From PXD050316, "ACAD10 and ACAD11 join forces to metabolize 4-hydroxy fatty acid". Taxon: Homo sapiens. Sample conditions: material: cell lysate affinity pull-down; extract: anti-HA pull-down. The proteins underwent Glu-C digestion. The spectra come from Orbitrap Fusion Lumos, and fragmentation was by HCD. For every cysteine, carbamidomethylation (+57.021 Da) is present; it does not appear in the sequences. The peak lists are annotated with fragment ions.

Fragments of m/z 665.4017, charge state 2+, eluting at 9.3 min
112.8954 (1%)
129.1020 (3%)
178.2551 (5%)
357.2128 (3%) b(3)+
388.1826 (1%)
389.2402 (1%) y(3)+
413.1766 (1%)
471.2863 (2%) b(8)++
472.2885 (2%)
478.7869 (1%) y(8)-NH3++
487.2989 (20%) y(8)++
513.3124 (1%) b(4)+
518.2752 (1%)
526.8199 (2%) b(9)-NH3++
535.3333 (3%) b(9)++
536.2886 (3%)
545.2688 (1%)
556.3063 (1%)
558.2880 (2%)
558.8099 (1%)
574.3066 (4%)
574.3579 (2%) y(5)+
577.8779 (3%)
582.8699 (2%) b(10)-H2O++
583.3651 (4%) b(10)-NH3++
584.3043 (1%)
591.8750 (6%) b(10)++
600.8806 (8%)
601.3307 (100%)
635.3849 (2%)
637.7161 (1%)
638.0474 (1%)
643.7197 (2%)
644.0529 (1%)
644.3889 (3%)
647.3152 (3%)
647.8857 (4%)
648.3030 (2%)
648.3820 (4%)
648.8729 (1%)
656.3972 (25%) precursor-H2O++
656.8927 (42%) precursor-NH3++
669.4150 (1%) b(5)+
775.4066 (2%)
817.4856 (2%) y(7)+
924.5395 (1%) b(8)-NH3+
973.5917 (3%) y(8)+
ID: KIDRRSGKKLE
How sure: confident, 99%
PTMs: none
Monoisotopic mass: 1328.7888 Da
Share of listed intensity explained: 42%
Measured neutral mass: 1328.789 Da
Stretches of unproven order: K1-D3, G7-K8